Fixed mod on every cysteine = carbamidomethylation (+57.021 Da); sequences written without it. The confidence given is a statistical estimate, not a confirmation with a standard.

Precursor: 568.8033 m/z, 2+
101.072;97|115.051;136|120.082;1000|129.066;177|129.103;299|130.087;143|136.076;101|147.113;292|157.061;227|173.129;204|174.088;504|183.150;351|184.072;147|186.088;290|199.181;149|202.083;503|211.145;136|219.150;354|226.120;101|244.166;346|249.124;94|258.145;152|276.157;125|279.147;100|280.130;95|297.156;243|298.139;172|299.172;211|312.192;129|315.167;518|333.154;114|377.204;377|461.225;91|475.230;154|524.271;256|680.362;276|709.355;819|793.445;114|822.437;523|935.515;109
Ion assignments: 147.113 [y1 +K] | 276.157 [y2 +E] | 377.204 [y3 +T] | 524.271 [y4 +F] | 709.355 [y6 +GQ] | 822.437 [y7 +I] | 935.515 [y8 +L] | 202.083 [b2 +NS] | 315.167 [b3 +L] | 129.103 [y1-H2O] | 130.087 [y1-NH3] | 258.145 [y2-H2O] | 184.072 [b2-H2O] | 297.156 [b3-H2O] | 298.139 [b3-NH3] | 174.088 [a2] | 186.088 [int(GQ)] | 249.124 [int(FT)] | 299.172 [int(IGQ)] | 333.154 [int(GQF)] | 101.072 [imm(Q)] | 120.082 [imm(F)]
Leading candidate: NSLIGQFTEK - 0.99
Modifications: none; Chemical formula: C50H81N13O17; Theoretical neutral mass: 1135.5873 Da; Precursor mass error: +4.1 ppm; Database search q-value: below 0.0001

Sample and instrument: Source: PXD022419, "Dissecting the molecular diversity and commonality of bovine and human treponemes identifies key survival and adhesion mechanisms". Sample conditions: material: cell pellet. Digestion enzyme: trypsin. Source instrument: Q Exactive.